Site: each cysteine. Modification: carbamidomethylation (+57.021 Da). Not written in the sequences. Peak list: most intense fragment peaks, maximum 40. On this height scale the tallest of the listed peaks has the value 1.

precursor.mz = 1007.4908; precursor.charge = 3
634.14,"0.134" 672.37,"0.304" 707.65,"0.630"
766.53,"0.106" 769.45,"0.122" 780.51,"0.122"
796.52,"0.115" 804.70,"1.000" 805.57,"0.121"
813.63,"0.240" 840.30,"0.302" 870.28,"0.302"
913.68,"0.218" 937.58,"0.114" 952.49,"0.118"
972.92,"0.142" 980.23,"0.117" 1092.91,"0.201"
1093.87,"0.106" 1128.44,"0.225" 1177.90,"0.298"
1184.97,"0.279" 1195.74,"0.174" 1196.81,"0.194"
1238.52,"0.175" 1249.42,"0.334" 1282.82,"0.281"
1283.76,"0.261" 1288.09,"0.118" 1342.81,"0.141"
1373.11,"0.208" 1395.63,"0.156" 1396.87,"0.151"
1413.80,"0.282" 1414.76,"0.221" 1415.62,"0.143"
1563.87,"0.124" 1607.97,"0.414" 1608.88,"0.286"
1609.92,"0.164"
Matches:
  KAGHVTSVGDEGGFAPDLSNDEALEFVMK 90%
Chemical formula: C131H202N34O46S; Calculated mass: 3019.4233 Da; Protein match: phosphopyruvate hydratase (eno29, Q9LEK6); Location: 252-280; Residues whose order the peaks leave open: K1-V8, G9-D10, E11-F14, P16-D17, S19-A23, F26-K29
Identified fragments:
766.53 → y6+
1282.82 → y11+
1607.97 → y14+
804.70 → y14++
840.30 → y15++
780.51 → b8+
952.49 → b10+
1342.81 → b14+
1413.80 → b15+
707.65 → b15++
813.63 → b17++
870.28 → b18++
1128.44 → b23++
1184.97 → b24++
1249.42 → b25++
913.68 → y16++ or b19++
1092.91 → y20++ or b22++
1195.74 → y10+ or b13+
1283.76 → y11+ isotope
1414.76 → b15+ isotope
1608.88 → y14+ isotope

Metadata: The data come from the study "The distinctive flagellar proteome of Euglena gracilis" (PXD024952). Sample species: Euglena gracilis. The enzyme used for digestion was trypsin. Instrument = LTQ Orbitrap Velos; fragmentation = CID. Fragments were measured at unit resolution, so match them within 0.5 m/z.